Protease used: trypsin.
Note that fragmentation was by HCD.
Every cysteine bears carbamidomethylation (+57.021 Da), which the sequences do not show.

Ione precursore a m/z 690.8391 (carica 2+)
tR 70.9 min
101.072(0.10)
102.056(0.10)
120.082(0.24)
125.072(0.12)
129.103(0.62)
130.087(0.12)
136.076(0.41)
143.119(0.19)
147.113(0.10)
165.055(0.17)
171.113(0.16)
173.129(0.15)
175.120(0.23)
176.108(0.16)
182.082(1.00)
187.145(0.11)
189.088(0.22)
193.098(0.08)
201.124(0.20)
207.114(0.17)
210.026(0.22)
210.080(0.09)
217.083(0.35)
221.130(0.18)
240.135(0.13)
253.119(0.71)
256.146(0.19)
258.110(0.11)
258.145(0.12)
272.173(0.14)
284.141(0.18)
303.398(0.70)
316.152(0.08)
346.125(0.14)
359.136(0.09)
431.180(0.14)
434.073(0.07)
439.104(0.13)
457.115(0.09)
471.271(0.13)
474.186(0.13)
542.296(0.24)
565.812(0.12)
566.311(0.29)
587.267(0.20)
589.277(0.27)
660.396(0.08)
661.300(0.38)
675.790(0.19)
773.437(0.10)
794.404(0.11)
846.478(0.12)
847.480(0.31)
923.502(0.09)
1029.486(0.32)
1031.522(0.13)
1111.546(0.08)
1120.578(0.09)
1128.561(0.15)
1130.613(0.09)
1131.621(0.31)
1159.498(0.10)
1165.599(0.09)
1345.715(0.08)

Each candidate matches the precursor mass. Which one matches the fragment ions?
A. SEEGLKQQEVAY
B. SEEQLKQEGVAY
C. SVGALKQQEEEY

Candidate B: SEEQLKQEGVAY.

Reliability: almost certain, 99%
Explained peaks: imm(Q) at 101.072 | imm(E) at 102.056 | imm(Y) at 136.076 | y(1) at 182.082 | a(2) at 189.088 | b(2) at 217.083 | y(2) at 253.119 | b(3) at 346.125 | b(4) at 474.186 | b(5) at 587.267 | y(7) at 794.404 | b(9) at 1029.486 | b(10)-NH3 at 1111.546 | b(10) at 1128.561